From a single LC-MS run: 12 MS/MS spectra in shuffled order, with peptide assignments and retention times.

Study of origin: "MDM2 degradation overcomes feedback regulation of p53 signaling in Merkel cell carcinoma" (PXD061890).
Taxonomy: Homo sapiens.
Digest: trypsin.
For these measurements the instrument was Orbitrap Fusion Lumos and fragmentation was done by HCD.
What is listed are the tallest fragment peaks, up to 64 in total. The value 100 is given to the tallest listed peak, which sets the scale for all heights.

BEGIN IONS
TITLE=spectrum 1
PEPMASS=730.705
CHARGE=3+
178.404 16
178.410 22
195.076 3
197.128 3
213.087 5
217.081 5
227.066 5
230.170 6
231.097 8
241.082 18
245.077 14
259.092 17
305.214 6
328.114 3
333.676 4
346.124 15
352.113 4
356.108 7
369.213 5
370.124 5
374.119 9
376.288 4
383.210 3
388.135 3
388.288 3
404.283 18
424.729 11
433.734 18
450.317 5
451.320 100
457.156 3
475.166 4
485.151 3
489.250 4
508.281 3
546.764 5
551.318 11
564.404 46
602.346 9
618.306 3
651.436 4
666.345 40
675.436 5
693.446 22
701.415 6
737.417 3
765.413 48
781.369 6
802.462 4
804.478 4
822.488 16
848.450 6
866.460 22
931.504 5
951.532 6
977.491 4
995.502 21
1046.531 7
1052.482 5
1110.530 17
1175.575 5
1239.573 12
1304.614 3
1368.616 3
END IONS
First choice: (tmtpro)-VM(ox)DVTEDEEEEIK(tmtpro)
Assignment confidence: secure
Fragment ions:
ion	m/z
internal TE-H2O	213.087
internal ED-CO	217.081
internal ED-H2O	227.066
internal TE	231.097
internal EE-H2O	241.082
internal ED	245.077
internal EE	259.092
intact tag	305.214
internal TED-H2O	328.114
internal TED	346.124
internal EDE-H2O	356.108
internal EEE-H2O	370.124
internal EDE	374.119
a1	376.288
internal EEE	388.135
b1	404.283
y1	451.320
internal TEDE	475.166
b2	551.318
y2	564.404
b3-CH4SO	602.346
b3	666.345
y3-H2O	675.436
y3	693.446
b4-CH4SO	701.415
a4	737.417
b4	765.413
b5-CH4SO	802.462
y4-H2O	804.478
y4	822.488
b5-H2O	848.450
b5	866.460
b6-CH4SO	931.504
y5	951.532
b6-H2O	977.491
b6	995.502
b7-CH4SO	1046.531
b7	1110.530
b8-CH4SO	1175.575
b8	1239.573
b9-CH4SO	1304.614
b9	1368.616
Elution time: 25.2 minutes

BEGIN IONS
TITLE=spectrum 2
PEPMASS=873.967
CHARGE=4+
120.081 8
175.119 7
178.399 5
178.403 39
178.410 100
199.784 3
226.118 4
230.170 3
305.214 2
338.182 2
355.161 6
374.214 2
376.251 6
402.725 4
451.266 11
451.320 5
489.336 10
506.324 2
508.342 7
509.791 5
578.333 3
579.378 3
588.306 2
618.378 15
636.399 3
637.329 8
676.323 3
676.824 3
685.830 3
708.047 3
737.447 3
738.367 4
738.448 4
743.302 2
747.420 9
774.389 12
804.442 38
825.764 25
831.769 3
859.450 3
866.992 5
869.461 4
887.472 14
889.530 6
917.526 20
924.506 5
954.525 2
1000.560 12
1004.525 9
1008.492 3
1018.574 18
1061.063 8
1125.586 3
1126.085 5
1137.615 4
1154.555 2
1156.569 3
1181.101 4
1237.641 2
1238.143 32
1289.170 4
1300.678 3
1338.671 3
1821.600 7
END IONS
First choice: (tmtpro)-ALEEGLTPQEIC(cam)DK(tmtpro)YHIIHADIYR
Assignment confidence: secure
Fragment ions:
ion	m/z
y1	175.119
internal PQ	226.118
intact tag	305.214
y2	338.182
internal PQE	355.161
b1	376.251
y3	451.266
b2	489.336
y11+++	578.333
b3	618.378
y5	637.329
internal PQEIC(cam)D	743.302
b4	747.420
y6	774.389
b5	804.442
y17+++	825.764
b16+++	831.769
y18+++	859.450
y11++	866.992
b17+++	869.461
y7	887.472
a6	889.530
b6	917.526
y12++	924.506
y8	1000.560
y13++	1004.525
b7	1018.574
y14++	1061.063
y15++	1125.586
y15++ isotope	1126.085
y9	1137.615
y16-NH3++	1181.101
y17++	1238.143
y10	1300.678
Elution time: 60.5 minutes

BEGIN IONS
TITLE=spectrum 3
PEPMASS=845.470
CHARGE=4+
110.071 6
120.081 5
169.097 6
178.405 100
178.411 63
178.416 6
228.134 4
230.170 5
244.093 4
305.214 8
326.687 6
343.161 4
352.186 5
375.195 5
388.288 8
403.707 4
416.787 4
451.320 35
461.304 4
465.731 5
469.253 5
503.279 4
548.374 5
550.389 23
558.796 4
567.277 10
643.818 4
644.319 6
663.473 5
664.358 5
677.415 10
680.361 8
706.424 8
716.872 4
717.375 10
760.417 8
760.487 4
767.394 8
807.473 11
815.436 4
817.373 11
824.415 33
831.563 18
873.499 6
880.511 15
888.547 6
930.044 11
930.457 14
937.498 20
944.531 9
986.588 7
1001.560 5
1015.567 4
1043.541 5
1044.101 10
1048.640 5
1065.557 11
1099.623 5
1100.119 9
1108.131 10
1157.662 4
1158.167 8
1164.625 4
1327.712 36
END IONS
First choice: (tmtpro)-M(ox)DISGLQVQDIVK(tmtpro)PNTAHTFIITGR
Assignment confidence: secure
Fragment ions:
ion	m/z
Imm-H	110.071
Imm-F	120.081
intact tag	305.214
internal VQD	343.161
b2-CH4SO	503.279
b2	567.277
y12++	664.358
b3	680.361
y6	706.424
b5-CH4SO	760.417
internal DIVK(tmtpro)	760.487
b4	767.394
y7	807.473
b5	824.415
b6-CH4SO	873.499
y13++	880.511
y14++	930.044
b6	937.498
y8	944.531
y15++	986.588
b7-CH4SO	1001.560
y9	1015.567
y16++	1044.101
b7	1065.557
y17-NH3++	1099.623
y17-NH3++ isotope	1100.119
y17++	1108.131
y18++	1157.662
y18++ isotope	1158.167
b8	1164.625
y12	1327.712
Elution time: 64.3 minutes

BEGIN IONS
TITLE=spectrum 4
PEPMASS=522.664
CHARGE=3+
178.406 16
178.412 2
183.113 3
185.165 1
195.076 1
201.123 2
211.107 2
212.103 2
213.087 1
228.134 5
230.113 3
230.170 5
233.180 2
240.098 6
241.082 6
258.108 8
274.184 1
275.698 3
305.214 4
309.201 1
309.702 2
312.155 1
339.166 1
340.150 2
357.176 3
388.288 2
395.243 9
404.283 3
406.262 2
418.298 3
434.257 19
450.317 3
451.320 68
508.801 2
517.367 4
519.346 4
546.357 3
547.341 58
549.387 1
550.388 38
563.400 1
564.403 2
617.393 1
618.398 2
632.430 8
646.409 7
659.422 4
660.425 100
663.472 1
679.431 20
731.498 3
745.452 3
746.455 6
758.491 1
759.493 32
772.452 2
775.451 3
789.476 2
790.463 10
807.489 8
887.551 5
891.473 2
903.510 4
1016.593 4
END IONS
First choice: (tmtpro)-ELLVQEVK(tmtpro)
Assignment confidence: secure
Fragment ions:
ion	m/z
internal VQ	228.134
internal QE-CO	230.113
internal QE-H2O	240.098
internal QE	258.108
y2++	275.698
intact tag	305.214
internal VQE-H2O	339.166
internal VQE	357.176
y4-H2O++	395.243
a1	406.262
b1	434.257
y1	451.320
a2	519.346
b2	547.341
y2	550.388
a3	632.430
b3	660.425
y3	679.431
a4	731.498
b4	759.493
y4-H2O	789.476
y4-NH3	790.463
y4	807.489
b5	887.551
b6	1016.593
Elution time: 42.1 minutes

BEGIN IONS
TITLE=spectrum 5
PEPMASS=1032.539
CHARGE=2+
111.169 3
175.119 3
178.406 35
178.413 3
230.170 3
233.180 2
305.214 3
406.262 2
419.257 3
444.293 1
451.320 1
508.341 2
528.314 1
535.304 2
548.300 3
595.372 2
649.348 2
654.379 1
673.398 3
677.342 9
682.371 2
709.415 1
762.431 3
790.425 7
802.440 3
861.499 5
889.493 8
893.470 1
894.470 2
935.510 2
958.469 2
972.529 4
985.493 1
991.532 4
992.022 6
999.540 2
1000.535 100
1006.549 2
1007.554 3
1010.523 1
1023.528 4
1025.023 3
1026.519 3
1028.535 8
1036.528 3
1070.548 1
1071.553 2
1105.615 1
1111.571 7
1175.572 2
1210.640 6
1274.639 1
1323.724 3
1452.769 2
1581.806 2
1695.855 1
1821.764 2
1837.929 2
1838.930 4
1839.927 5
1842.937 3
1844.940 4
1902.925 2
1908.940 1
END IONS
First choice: (tmtpro)-NEEIVM(ox)PEEQTGLVR
Assignment confidence: secure
Fragment ions:
ion	m/z
y1	175.119
intact tag	305.214
b1	419.257
y4	444.293
y5-NH3	528.314
b2	548.300
a3	649.348
y6	673.398
b3	677.342
a4	762.431
b4	790.425
y7	802.440
a5	861.499
b5	889.493
b6-CH4SO	972.529
prec-CH4SO++	1000.535
y9-H2O	1010.523
prec-H2O++	1023.528
y9	1028.535
b6	1036.528
y10-CH4SO	1111.571
y10	1175.572
y11-CH4SO	1210.640
y11	1274.639
y12-CH4SO	1323.724
y13-CH4SO	1452.769
y14-CH4SO	1581.806
Elution time: 24.2 minutes

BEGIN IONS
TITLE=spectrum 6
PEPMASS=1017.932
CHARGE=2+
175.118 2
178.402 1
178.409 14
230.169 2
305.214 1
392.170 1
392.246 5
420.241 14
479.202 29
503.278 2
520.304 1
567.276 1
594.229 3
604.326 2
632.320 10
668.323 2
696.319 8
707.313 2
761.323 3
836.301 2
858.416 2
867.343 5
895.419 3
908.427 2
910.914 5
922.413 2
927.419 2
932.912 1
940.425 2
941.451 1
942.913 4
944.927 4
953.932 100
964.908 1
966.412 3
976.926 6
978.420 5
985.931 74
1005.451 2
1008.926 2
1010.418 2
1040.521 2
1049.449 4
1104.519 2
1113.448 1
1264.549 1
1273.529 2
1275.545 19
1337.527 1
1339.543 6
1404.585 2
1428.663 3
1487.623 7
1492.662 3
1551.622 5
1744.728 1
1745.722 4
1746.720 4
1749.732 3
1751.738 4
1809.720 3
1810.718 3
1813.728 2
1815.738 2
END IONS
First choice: (tmtpro)-DM(ox)EPEM(ox)VC(cam)IDSC(cam)GR
Assignment confidence: secure
Fragment ions:
ion	m/z
y1	175.118
intact tag	305.214
y3	392.170
a1	392.246
b1	420.241
y4	479.202
b2-CH4SO	503.278
b2	567.276
y5	594.229
b3-CH4SO	632.320
a3	668.323
b3	696.319
y6	707.313
b5-CH4SO	858.416
y7	867.343
b5	922.413
y8	966.412
prec-CH4SO++	985.931
b6-CH4SO	1005.451
prec-H2O++	1008.926
y9-CH4SO	1049.449
b7-CH4SO	1104.519
y9	1113.448
b8-CH4SO	1264.549
y11-CH4SO	1275.545
y11	1339.543
y12-CH4SO	1404.585
b10-CH4SO	1492.662
y13-CH4SO	1551.622
Elution time: 10.8 minutes

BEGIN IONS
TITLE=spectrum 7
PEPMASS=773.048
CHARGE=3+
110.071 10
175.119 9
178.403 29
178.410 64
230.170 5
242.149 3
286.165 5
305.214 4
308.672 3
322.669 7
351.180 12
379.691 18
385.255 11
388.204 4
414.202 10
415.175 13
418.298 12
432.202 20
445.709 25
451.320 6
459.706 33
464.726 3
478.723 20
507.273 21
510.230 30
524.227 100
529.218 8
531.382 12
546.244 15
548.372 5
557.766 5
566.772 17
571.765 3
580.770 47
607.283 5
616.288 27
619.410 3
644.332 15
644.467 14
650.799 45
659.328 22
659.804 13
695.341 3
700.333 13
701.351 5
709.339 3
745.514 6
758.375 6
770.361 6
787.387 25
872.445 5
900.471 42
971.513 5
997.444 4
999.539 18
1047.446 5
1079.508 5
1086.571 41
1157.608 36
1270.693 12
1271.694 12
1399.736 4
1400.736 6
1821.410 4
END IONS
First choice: (tmtpro)-SDHGGC(cam)ELASVLQLNPC(cam)R
Assignment confidence: secure
Fragment ions:
ion	m/z
Imm-H	110.071
y1	175.119
internal LQ	242.149
intact tag	305.214
b3++	322.669
b4++	351.180
b5++	379.691
y3-NH3	415.175
y3	432.202
b6++	459.706
b2	507.273
b7++	524.227
y4-NH3	529.218
y4	546.244
b8-H2O++	571.765
b8++	580.770
b9-H2O++	607.283
b9++	616.288
b3	644.332
b10-H2O++	650.799
y5	659.328
b10++	659.804
b11-H2O++	700.333
b4	701.351
b11++	709.339
b5	758.375
y6-NH3	770.361
y6	787.387
y7	900.471
y8	999.539
b7	1047.446
y9	1086.571
y10	1157.608
y11	1270.693
y11 isotope	1271.694
y12	1399.736
y12 isotope	1400.736
Elution time: 44.3 minutes

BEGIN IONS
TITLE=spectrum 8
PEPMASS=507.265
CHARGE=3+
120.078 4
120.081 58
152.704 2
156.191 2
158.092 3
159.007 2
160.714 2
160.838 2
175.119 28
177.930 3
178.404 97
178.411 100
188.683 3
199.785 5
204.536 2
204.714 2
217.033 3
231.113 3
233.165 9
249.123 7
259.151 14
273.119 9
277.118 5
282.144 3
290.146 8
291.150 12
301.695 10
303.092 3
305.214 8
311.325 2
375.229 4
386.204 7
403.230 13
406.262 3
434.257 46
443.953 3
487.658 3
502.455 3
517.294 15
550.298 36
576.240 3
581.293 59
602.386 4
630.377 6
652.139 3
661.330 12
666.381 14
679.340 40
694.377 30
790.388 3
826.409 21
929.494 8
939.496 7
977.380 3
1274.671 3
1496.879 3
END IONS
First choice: (tmtpro)-EM(ox)LFEFIDR
Assignment confidence: secure
Fragment ions:
ion	m/z
Imm-F	120.081
y1-NH3	158.092
y1	175.119
internal FE-CO	249.123
y2-NH3	273.119
internal FE	277.118
y2	290.146
intact tag	305.214
y3-NH3	386.204
y3	403.230
a1	406.262
b1	434.257
b2-CH4SO	517.294
y4	550.298
b2	581.293
b3-CH4SO	630.377
y5-H2O	661.330
a3	666.381
y5	679.340
b3	694.377
y6	826.409
y7	939.496
Elution time: 62.7 minutes

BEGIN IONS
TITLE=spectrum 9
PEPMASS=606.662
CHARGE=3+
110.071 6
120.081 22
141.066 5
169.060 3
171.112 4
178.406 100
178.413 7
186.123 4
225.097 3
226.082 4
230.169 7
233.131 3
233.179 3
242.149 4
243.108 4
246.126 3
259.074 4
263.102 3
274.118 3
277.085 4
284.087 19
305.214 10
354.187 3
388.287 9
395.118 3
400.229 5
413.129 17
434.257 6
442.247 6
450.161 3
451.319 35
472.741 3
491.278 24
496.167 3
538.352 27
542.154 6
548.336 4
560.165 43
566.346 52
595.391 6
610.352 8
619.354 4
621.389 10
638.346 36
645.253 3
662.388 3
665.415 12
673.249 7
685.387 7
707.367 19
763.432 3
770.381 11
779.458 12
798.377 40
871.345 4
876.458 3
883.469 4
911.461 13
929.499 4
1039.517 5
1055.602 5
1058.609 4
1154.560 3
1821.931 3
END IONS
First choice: (tmtpro)-EGFC(cam)LQNVDK(tmtpro)
Assignment confidence: secure
Fragment ions:
ion	m/z
Imm-F	120.081
intact tag	305.214
b1	434.257
y1	451.319
b2	491.278
y2-H2O	548.336
y2	566.346
a3	610.352
b3	638.346
y3	665.415
a4	770.381
y4	779.458
b4	798.377
a5	883.469
b5	911.461
b6	1039.517
Elution time: 33.3 minutes

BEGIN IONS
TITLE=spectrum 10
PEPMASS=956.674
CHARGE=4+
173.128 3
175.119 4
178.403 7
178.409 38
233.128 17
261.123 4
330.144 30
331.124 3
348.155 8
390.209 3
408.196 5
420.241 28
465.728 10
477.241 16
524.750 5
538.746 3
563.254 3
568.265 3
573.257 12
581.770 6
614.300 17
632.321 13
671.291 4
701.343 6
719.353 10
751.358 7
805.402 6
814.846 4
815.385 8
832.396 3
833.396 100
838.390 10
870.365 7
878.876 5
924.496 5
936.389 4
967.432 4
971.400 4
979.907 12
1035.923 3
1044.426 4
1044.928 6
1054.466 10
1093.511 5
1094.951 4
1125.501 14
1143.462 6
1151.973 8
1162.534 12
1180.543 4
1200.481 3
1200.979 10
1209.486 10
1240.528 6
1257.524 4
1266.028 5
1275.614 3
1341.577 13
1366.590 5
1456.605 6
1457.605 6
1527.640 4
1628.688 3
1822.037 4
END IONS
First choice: (tmtpro)-DPDSNPYSLLDNTESDQTADTDASESHHSTNR
Assignment confidence: secure
Fragment ions:
ion	m/z
y1	175.119
internal PY-CO	233.128
internal PY	261.123
internal PYS-H2O	330.144
internal DNT	331.124
internal PYS	348.155
y3	390.209
b1	420.241
y4	477.241
y10++	563.254
y5	614.300
b3	632.321
y12++	671.291
b4-H2O	701.343
b4	719.353
y6	751.358
a5	805.402
y15++	814.846
b5-H2O	815.385
b5	833.396
y7	838.390
y16-NH3++	870.365
y16++	878.876
y17++	936.389
y8	967.432
y18-NH3++	971.400
y18++	979.907
y19-NH3++	1035.923
y19++	1044.426
y19++ isotope	1044.928
y9	1054.466
b7	1093.511
y20++	1094.951
y10	1125.501
y21-NH3++	1143.462
y21++	1151.973
b8-H2O	1162.534
b8	1180.543
y22-H2O++	1200.481
y22-NH3++	1200.979
y22++	1209.486
y11	1240.528
y23-NH3++	1257.524
y23++	1266.028
b9-H2O	1275.614
y12	1341.577
y13	1456.605
y13 isotope	1457.605
y14	1527.640
y15	1628.688
Elution time: 23.3 minutes

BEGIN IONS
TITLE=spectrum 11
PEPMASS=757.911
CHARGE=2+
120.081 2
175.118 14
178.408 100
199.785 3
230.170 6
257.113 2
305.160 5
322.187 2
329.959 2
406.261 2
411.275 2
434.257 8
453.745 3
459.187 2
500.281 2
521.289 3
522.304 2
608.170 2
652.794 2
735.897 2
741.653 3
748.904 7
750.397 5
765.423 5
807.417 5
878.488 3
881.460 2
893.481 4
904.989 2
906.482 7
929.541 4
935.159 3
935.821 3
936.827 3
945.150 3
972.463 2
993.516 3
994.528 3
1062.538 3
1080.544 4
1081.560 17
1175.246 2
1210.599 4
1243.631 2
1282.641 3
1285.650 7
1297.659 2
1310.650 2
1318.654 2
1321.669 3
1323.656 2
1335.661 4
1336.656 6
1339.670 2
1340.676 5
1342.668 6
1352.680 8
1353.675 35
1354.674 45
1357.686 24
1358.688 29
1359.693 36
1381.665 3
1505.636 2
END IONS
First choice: (tmtpro)-ESTQGVSSLFR
Assignment confidence: secure
Fragment ions:
ion	m/z
Imm-F	120.081
y1	175.118
y2-NH3	305.160
y2	322.187
a1	406.261
b1	434.257
b2	521.289
y4	522.304
prec-H2O++	748.904
b4	750.397
y7	765.423
b5	807.417
a6	878.488
y8	893.481
b6	906.482
b7	993.516
y9	994.528
b8-H2O	1062.538
b8	1080.544
y10	1081.560
Elution time: 28.7 minutes

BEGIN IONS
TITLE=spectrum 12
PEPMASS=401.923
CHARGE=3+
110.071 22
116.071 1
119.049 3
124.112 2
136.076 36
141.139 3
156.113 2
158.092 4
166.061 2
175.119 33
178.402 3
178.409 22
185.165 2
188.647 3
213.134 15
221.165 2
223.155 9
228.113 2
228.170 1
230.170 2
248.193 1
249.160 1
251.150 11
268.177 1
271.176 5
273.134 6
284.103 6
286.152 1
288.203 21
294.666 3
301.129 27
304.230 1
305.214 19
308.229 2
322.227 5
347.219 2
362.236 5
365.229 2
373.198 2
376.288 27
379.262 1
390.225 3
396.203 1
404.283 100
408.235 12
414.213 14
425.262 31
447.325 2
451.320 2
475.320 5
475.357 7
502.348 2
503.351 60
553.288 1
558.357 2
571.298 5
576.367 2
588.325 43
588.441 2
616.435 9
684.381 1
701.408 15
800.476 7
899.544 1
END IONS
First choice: (tmtpro)-VVIYHLR
Assignment confidence: secure
Fragment ions:
ion	m/z
Imm-H	110.071
Imm-Y	136.076
y1-NH3	158.092
y1	175.119
y3++	213.134
internal HL-CO	223.155
internal HL	251.150
y2-NH3	271.176
internal YH-CO	273.134
y4-NH3++	286.152
y2	288.203
y4++	294.666
internal YH	301.129
intact tag	305.214
a1	376.288
b1	404.283
y3-NH3	408.235
internal IYH	414.213
y3	425.262
a2	475.357
b2	503.351
y4-NH3	571.298
y4	588.325
a3	588.441
b3	616.435
y5-NH3	684.381
y5	701.408
y6	800.476
Elution time: 21.2 minutes